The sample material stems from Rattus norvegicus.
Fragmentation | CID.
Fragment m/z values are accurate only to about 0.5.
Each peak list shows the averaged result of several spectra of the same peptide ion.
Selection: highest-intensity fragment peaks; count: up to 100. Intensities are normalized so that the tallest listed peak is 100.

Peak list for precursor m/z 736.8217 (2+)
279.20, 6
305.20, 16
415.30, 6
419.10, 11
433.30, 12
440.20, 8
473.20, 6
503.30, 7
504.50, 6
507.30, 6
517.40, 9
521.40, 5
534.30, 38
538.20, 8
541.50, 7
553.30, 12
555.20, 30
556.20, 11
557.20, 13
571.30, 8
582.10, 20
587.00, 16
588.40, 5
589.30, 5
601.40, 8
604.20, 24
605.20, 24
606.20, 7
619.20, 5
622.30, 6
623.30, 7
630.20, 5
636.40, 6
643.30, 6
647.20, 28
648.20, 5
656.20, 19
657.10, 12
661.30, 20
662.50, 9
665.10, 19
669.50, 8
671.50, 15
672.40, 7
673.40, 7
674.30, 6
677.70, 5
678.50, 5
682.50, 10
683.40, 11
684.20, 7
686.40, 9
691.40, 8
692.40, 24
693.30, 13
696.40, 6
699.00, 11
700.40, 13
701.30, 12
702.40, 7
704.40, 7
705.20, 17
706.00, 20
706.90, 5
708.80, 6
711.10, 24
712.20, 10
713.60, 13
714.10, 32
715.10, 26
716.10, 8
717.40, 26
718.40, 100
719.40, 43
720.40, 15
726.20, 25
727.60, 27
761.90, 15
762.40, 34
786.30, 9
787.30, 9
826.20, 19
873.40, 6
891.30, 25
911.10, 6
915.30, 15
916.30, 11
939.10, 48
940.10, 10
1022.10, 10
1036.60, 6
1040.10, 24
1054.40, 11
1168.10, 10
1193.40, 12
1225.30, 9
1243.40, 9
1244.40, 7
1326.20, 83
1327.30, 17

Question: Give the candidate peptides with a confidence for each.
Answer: Q(-17.03)C(+57.02)FYEDITQGTK
How sure: very high, 99%
Runners-up: none in contention

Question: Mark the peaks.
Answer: 305.20 = y3; 419.10 = b3; 433.30 = y4; 534.30 = y5; 582.10 = b4; 601.40 = y10 2+; 630.20 = y6-NH3; 647.20 = y6; 648.20 = y6 isotope; 711.10 = b5; 712.20 = b5 isotope; 727.60 = precursor-H2O 2+; 762.40 = y7; 826.20 = b6; 873.40 = y8-H2O; 891.30 = y8; 939.10 = b7; 940.10 = b7 isotope; 1040.10 = b8; 1054.40 = y9; 1225.30 = b10; 1326.20 = b11; 1327.30 = b11 isotope

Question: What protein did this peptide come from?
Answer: Transmembrane emp24 domain-containing protein 7 (Tmed7, D3ZTX0), residues 49 to 60.